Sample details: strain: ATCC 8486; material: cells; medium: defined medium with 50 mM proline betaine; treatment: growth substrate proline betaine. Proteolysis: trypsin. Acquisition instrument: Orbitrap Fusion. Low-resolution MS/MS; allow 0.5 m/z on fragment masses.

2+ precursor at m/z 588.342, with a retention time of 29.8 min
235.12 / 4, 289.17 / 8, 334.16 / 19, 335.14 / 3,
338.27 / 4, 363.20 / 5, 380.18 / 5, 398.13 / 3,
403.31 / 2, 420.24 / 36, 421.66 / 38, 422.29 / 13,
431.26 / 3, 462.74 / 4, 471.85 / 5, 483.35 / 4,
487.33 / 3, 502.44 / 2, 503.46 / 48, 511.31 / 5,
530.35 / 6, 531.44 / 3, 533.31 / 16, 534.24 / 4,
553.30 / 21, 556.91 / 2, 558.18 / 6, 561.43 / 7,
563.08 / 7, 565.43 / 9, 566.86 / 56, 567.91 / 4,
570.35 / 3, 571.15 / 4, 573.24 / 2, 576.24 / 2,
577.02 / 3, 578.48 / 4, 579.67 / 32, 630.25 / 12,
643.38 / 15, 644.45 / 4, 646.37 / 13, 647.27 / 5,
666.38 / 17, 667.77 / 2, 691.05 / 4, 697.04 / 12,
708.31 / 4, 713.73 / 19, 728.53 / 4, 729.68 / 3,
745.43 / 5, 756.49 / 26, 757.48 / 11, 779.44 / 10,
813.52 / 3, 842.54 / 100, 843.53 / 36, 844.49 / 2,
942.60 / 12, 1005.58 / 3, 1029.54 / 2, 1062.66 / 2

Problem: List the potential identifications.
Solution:
1. LGYPVLLGTSR, probability 99%

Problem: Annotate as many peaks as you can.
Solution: 334.16 (b3); 363.20 (y3); 420.24 (y4); 421.66 (y8++); 431.26 (b4); 503.46 (y9++); 530.35 (b5); 531.44 (b5 iso1); 533.31 (y5); 534.24 (y5 iso1); 579.67 (p-H2O++); 643.38 (b6); 644.45 (b6 iso1); 646.37 (y6); 647.27 (y6 iso1); 745.43 (y7); 756.49 (b7); 757.48 (b7 iso1); 813.52 (b8); 842.54 (y8); 843.53 (y8 iso1); 1005.58 (y9); 1062.66 (y10)

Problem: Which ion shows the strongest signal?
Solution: The peak at m/z 842.54 belongs to y8, i.e. the last 8 residues (PVLLGTSR), charge 1+.